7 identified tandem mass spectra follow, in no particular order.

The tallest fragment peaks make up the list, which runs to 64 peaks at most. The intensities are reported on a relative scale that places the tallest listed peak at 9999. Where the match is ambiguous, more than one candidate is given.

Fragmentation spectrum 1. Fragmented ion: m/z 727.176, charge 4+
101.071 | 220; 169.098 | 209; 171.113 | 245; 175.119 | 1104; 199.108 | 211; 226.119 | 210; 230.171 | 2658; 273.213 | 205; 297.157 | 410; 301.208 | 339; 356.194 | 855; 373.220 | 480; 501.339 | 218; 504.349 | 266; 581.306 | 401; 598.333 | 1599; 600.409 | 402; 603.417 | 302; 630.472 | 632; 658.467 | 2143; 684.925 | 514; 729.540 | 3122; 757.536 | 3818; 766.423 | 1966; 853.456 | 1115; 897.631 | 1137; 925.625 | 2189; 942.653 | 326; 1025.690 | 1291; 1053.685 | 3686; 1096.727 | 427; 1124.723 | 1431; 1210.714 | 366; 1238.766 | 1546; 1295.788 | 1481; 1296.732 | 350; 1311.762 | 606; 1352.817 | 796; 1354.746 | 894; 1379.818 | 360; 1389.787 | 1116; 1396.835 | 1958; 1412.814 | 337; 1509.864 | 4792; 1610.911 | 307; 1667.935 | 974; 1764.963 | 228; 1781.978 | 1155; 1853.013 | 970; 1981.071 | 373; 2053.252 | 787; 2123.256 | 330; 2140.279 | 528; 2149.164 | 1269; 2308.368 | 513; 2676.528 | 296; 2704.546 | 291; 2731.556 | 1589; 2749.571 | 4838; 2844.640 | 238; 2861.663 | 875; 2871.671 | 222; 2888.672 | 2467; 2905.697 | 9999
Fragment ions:
175.119,y1 +R
373.220,y3 +PT
598.333,y6 +PGA
766.423,y8 +PA
853.456,y9 +S
1210.714,y10 +K(+229.16)
1311.762,y11 +T
1412.814,y12 +T
1509.864,y13 +P
1610.911,y14 +T
1667.935,y15 +G
1781.978,y16 +N
1853.013,y17 +A
1981.071,y18 +Q
2149.164,y20 +PA
301.208,b1 +(+229.16)-A
658.467,b2 +K(+229.16)
757.536,b3 +V
925.625,b5 +PA
1053.685,b6 +Q
1124.723,b7 +A
1238.766,b8 +N
1295.788,b9 +G
1396.835,b10 +T
2053.252,b14
2140.279,b15 +S
2308.368,b17 +PA
356.194,y3-NH3
581.306,y6-NH3
1764.963,y16-NH3
1379.818,b10-NH3
2123.256,b15-NH3
273.213,a1
630.472,a2
729.540,a3
897.631,a5
1025.690,a6
1096.727,a7
2905.697,precursor
169.098,int. PA
171.113,int. TP-CO
199.108,int. TP
226.119,int. APG
297.157,int. PAQ
101.071,imm Q
230.171,cleaved tag
Interpretation: (+229.16)-AK(+229.16)VPAQANGTPTTK(+229.16)SPAPGAPTR (confident)

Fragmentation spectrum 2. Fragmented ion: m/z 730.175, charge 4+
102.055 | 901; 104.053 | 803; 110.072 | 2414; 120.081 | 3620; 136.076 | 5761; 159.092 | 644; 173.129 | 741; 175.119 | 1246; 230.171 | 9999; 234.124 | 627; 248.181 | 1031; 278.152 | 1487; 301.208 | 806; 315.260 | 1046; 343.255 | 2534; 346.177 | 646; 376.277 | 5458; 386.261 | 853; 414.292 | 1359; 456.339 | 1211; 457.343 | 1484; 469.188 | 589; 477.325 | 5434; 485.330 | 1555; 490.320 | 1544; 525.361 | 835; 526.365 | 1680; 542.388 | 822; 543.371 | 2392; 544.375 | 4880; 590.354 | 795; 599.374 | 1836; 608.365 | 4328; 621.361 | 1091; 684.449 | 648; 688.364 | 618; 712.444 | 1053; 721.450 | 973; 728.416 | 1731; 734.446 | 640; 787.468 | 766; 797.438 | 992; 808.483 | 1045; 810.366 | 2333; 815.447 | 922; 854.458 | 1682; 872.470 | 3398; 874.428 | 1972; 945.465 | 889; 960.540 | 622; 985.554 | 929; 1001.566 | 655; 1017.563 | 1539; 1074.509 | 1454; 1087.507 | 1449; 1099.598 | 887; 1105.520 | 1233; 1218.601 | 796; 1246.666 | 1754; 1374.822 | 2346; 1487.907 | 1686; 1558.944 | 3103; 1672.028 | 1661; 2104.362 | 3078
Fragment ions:
376.277,y1 +K(+229.16)
490.320,y2 +N
621.361,y3 +M
734.446,y4 +L
960.540,y6 +PE
1017.563,y7 +G
1374.822,y8 +K(+229.16)
1487.907,y9 +I
1558.944,y10 +A
1672.028,y11 +L
301.208,b1 +(+229.16)-A
414.292,b2 +L
485.330,b3 +A
599.374,b4 +N
728.416,b5 +E
815.447,b6 +S
872.470,b7 +G
985.554,b8 +L
1099.598,b9 +N
1246.666,b10 +F
797.438,b6-H2O
854.458,b7-H2O
542.388,int. AIK(+229.16)
102.055,imm E
104.053,imm M
120.081,imm F
230.171,cleaved tag
Interpretation: (+229.16)-ALANESGLNFLAIK(+229.16)GPELMNK(+229.16) (confident)

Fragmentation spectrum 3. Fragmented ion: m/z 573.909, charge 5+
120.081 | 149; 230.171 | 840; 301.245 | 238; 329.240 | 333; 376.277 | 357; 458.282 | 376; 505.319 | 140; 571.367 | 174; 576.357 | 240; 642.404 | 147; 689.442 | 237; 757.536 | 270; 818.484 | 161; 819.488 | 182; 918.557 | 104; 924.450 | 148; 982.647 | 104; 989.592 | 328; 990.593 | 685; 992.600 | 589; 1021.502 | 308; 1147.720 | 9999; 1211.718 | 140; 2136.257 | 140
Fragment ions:
924.450,y7
1021.502,y8 +P
757.536,b3 +(+229.16)-K(+229.16)VA
982.647,b5 +PQ
1211.718,b7 +ND
120.081,imm F
230.171,cleaved tag
Interpretation: (+229.16)-K(+229.16)VAPQNDSFGTQLPPMHQQQR (fairly confident)

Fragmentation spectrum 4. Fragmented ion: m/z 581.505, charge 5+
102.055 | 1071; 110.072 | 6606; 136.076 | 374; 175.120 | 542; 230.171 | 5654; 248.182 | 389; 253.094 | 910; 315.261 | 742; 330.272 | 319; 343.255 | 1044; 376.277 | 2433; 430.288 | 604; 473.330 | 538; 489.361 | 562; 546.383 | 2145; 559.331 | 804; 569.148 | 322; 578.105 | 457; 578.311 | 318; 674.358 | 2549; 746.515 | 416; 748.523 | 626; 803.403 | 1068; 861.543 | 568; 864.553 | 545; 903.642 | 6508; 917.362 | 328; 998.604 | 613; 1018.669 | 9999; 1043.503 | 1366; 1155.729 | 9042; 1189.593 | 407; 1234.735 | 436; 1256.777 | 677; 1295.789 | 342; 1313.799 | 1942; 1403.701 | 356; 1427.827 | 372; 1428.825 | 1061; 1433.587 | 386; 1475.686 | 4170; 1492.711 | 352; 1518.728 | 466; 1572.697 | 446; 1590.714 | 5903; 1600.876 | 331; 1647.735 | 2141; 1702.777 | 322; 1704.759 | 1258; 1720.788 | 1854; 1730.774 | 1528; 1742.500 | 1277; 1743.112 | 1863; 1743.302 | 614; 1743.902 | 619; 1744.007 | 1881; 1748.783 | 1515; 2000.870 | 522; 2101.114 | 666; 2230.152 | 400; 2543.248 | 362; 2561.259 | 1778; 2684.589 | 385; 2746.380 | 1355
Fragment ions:
376.277,y1 +K(+229.16)
489.361,y2 +L
546.383,y3 +G
903.642,y4 +K(+229.16)
1018.669,y5 +D
1155.729,y6 +H
1256.777,y7 +T
1313.799,y8 +G
1428.825,y9 +D
1600.876,y11 +GD
2101.114,y15
2230.152,y16 +E
2561.259,y19 +SED
343.255,b1 +(+229.16)-I
430.288,b2 +S
559.331,b3 +E
674.358,b4 +D
803.403,b5 +E
1189.593,b8 +TER
1475.686,b11 +NGD
1590.714,b12 +D
1647.735,b13 +G
1748.783,b14 +T
2000.870,b16 +HD
1295.789,y8-H2O
2543.248,y19-H2O
1572.697,b12-H2O
1730.774,b14-H2O
315.261,a1
1720.788,a14
578.105,precursor-NH3 5+
253.094,int. HD
102.055,imm E
110.072,imm H
230.171,cleaved tag
578.311,precursor-NH3 5+ M+1
Interpretation: (+229.16)-ISEDETERNGDDGTHDK(+229.16)GLK(+229.16) (confident)

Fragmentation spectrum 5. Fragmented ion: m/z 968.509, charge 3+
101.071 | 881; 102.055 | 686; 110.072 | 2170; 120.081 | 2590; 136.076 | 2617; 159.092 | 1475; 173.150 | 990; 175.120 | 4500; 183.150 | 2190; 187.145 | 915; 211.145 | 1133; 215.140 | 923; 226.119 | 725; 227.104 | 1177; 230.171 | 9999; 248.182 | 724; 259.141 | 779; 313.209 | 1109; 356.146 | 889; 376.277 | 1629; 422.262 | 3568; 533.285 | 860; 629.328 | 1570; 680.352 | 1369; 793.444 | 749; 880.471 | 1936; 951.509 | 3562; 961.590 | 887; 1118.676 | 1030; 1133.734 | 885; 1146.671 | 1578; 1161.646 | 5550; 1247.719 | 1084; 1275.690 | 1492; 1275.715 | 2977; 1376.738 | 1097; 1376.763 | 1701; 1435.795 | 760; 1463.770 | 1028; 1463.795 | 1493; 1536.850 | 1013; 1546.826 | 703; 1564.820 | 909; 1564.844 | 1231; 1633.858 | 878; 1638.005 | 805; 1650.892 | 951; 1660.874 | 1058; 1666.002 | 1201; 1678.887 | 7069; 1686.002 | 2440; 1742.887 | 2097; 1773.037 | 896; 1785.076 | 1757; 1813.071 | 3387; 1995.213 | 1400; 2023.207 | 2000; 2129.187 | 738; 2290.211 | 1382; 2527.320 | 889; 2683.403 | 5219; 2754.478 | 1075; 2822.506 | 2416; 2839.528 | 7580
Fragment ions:
175.120,y1 +R
533.285,y4 +AWT
680.352,y5 +F
793.444,y6 +I
880.471,y7 +S
951.509,y8 +A
1161.646,y10 +PI
1275.690,y11 +N
1376.738,y12 +T
1463.770,y13 +S
1564.820,y14 +T
2527.320,y20
1742.887,b11
259.141,y2-NH3
961.590,b4-CH4SO
1146.671,b6-CH4SO
1275.715,b7-CH4SO
1376.763,b8-CH4SO
1463.795,b9-CH4SO
1564.844,b10-CH4SO
1678.887,b11-CH4SO
101.071,imm Q
102.055,imm E
120.081,imm F
136.076,imm Y
159.092,imm W
230.171,cleaved tag
Interpretation: (+229.16)-M(+15.99)YQK(+229.16)GQETSTNPIASIFAWTR (confident)

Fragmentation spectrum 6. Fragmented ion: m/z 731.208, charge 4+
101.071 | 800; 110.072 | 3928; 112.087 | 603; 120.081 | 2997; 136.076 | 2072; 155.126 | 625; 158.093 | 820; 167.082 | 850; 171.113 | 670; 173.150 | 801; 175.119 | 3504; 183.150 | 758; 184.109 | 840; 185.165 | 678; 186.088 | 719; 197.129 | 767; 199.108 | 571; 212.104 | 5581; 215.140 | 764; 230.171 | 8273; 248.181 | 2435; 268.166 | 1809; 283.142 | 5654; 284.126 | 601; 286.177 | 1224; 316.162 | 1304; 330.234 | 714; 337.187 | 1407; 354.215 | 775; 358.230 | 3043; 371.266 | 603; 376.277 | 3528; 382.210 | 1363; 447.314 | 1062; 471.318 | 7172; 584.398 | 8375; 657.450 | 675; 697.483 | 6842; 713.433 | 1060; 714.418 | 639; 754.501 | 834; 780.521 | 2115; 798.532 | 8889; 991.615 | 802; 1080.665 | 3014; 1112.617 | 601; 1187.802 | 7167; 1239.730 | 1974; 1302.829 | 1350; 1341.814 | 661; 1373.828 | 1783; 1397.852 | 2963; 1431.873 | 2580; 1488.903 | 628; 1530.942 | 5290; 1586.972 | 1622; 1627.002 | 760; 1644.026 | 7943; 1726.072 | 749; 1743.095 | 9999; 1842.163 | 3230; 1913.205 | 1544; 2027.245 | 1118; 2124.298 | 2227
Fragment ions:
175.119,y1 +R
1187.802,y6
1302.829,y7 +D
1431.873,y8 +E
1530.942,y9 +V
1644.026,y10 +I
1743.095,y11 +V
1842.163,y12 +V
1913.205,y13 +A
2027.245,y14 +N
2124.298,y15 +P
358.230,b1 +(+229.16)-Q
471.318,b2 +L
584.398,b3 +L
697.483,b4 +L
798.532,b5 +T
1080.665,b8 +PNA
158.093,y1-NH3
1627.002,y10-NH3
1726.072,y11-NH3
780.521,b5-H2O
991.615,b7-H2O
330.234,a1
171.113,int. AV
184.109,int. PN-CO
186.088,int. NA
197.129,int. LT-H2O
199.108,int. TP
212.104,int. PN
215.140,int. LT
283.142,int. PNA
382.210,int. PNAV
101.071,imm Q
112.087,imm R-NH3
230.171,cleaved tag
Interpretation: (+229.16)-QLLLTPNAVVIVEDAK(+229.16)VK(+229.16)QR (confident)

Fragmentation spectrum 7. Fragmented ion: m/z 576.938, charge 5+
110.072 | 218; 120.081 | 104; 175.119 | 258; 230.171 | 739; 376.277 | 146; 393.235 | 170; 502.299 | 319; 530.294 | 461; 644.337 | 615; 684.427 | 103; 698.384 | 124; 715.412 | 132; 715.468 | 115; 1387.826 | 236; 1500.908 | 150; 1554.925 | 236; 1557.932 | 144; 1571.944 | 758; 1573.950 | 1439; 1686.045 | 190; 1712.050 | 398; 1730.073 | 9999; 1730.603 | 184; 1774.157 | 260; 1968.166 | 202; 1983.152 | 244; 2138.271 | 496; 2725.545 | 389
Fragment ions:
376.277,y1 +K(+229.16)
1968.166,y11
2138.271,y13 +GL
393.235,b1 +(+229.16)-Y
530.294,b2 +H
644.337,b3 +N
502.299,a2
110.072,imm H
230.171,cleaved tag
Interpretation: (+229.16)-YHNVGLSK(+229.16)C(+57.02)EIK(+229.16)VAMSK(+229.16) (fairly confident)

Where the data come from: Sample: Homo sapiens. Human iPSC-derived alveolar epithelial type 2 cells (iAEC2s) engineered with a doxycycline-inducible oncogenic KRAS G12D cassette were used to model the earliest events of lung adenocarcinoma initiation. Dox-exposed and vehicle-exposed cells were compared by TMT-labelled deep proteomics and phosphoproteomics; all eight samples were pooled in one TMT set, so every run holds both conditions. Proteolytic enzyme: trypsin. Spectra were acquired on Q Exactive HF-X. Processing: isotope clusters collapsed and converted to charge 1; other peaks left as measured.